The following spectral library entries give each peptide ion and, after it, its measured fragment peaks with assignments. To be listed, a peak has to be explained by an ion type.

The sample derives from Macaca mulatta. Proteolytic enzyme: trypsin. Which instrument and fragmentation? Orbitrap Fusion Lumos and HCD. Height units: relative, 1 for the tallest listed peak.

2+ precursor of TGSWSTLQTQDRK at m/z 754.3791
1076.570, Intensität 1.00 = y9; 989.536, Intensität 0.64 = y8; 888.490, Intensität 0.61 = y7
775.405, Intensität 0.38 = y6; 745.371, Intensität 0.39 = parent-H2O^2+; 647.347, Intensität 0.42 = y5
303.215, Intensität 0.26 = y2; 159.092, Intensität 0.56 = imm W; 159.078, Intensität 0.23 = b2
129.103, Intensität 0.24 = y1-H2O
Confidence in the match: 0.99

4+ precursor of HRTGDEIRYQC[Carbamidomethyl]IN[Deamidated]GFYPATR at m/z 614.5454
1006.454, Intensität 0.07 = b16^2+; 924.928, Intensität 0.39 = b15^2+; 916.423, Intensität 0.06 = b15-NH3^2+
915.920, Intensität 0.04 = b15-H2O^2+; 851.394, Intensität 0.44 = b14^2+; 843.381, Intensität 0.04 = b14-NH3^2+ 13C
842.883, Intensität 0.02 = b14-NH3^2+; 842.396, Intensität 0.02 = b14-H2O^2+; 822.883, Intensität 0.18 = b13^2+
811.413, Intensität 0.13 = y7; 765.370, Intensität 0.05 = b12^2+; 754.391, Intensität 0.05 = y6
708.828, Intensität 0.15 = b11^2+; 696.314, Intensität 0.02 = b6; 628.812, Intensität 0.10 = b10^2+
607.321, Intensität 0.24 = y5; 567.929, Intensität 0.04 = b14^3+; 567.265, Intensität 0.05 = b5
548.924, Intensität 0.06 = b13^3+; 483.250, Intensität 0.03 = b8^2+; 472.886, Intensität 0.07 = b11^3+
444.257, Intensität 1.00 = y4; 427.233, Intensität 0.04 = y4-NH3; 419.539, Intensität 0.02 = b10^3+
347.203, Intensität 0.07 = y3; 304.164, Intensität 0.05 = y5^2+; 276.167, Intensität 0.03 = y2
222.631, Intensität 0.24 = y4^2+; 175.118, Intensität 0.04 = y1
Confidence in the match: 0.99